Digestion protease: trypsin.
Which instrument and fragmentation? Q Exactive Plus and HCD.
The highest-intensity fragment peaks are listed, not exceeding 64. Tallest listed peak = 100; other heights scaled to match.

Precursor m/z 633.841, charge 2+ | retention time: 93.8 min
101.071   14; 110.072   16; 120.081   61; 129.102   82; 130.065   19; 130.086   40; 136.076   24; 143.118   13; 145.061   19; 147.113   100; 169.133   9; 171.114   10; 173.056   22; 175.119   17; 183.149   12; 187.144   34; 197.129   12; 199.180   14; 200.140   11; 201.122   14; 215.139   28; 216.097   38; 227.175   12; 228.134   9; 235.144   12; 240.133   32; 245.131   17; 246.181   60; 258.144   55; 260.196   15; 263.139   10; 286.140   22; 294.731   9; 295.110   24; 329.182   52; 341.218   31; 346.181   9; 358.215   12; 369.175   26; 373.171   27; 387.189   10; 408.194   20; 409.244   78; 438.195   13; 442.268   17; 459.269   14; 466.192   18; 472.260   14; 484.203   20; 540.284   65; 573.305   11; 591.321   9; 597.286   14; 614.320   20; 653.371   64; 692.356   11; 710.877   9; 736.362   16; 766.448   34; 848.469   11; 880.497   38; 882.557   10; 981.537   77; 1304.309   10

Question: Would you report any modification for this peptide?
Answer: Yes, report deamidation on N1.

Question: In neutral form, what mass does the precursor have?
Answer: 1265.667 Da [(m/z − 1.00728) × 2].

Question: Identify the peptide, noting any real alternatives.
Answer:
1. N[Deamidated]GITNLLMYVK, confident, 98%

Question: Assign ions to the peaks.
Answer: y1-H2O+ = 129.102, y1-NH3+ = 130.086, immonium Y = 136.076, int GI-CO = 143.118, a2+ = 145.061, y1+ = 147.113, int GI = 171.114, b2+ = 173.056, int IT-CO = 187.144, int IT-H2O = 197.129, int LL-CO = 199.180, int NL-CO = 200.140, int IT = 215.139, int TN = 216.097, int LL = 227.175, int NL = 228.134, int YV-CO = 235.144, int LM = 245.131, y2+ = 246.181, a3+ = 258.144, int YV = 263.139, b3+ = 286.140, int MY = 295.110, int ITN = 329.182, int NLL = 341.218, int LLM = 358.215, b4-H2O+ = 369.175, b4+ = 387.189, int LMY = 408.194, y3+ = 409.244, int ITNL = 442.268, int NLLM = 472.260, b5-NH3+ = 484.203, y4+ = 540.284, b6-NH3+ = 597.286, b6+ = 614.320, y5+ = 653.371, y6+ = 766.448, y7+ = 880.497, y8+ = 981.537

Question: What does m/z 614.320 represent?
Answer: m/z 614.320, ion b6+, the first 6 residues (NGITNL), charge 1+.

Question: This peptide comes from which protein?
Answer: Conserved oligomeric Golgi complex subunit 1 (COG1, Q8WTW3), residues 364 to 374.

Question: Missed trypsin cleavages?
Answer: Count: 0.

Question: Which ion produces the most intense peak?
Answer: m/z 147.113: y1+, the last residue (K), charge 1+.